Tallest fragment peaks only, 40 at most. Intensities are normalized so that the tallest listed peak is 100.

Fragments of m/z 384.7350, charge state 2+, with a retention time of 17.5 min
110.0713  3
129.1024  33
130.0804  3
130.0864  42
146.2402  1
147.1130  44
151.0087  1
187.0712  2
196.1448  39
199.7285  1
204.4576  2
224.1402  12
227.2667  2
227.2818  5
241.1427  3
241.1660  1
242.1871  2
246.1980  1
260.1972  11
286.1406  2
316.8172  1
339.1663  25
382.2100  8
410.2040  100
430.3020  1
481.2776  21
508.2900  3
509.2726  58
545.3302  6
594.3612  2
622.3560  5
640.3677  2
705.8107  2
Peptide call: no confident match
Observed mass: 767.455 Da

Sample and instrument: Proteins were proteolysed with trypsin. Fragment ions were generated by HCD.